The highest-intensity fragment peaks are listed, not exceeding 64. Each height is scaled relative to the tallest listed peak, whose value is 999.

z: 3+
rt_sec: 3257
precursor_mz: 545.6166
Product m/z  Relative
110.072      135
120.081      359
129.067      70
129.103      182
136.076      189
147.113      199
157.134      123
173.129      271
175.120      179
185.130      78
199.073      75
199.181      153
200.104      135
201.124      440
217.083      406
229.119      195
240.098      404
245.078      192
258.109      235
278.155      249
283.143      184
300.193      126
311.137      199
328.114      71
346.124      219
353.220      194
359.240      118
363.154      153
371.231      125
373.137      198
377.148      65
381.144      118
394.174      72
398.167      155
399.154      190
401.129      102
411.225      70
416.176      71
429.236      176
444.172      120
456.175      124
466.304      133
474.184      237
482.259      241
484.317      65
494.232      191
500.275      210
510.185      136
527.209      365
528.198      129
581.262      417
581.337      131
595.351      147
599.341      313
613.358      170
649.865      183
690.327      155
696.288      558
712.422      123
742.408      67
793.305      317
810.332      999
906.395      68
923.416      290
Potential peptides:
1. VESLVALLNN(+0.98)SSEMK | secure, 98%
Modified residues: deamidation on N10; Elemental formula: C69H119N17O26S; Monoisotopic mass: 1633.8233 Da; Explained intensity: 40%; From protein: Mediator of RNA polymerase II transcription subunit 24 (MED24, O75448); Protein positions: 554-568
Labelled peaks: y_1-H2O (129.103) | y_1 (147.113) | a_2 (201.124) | b_2 (229.119) | y_2 (278.155) | internal SLV (300.193) | internal SLVA (371.231) | b_4-H2O (411.225) | b_4 (429.236) | y_4 (494.232) | y_5 (581.262) | b_6-H2O (581.337) | b_6 (599.341) | y_6 (696.288) | b_7 (712.422) | y_7-NH3 (793.305) | y_7 (810.332) | y_8-NH3 (906.395) | y_8 (923.416)

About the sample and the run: Sample: Homo sapiens. Proteolysis: trypsin. The experiment used HCD for fragmentation.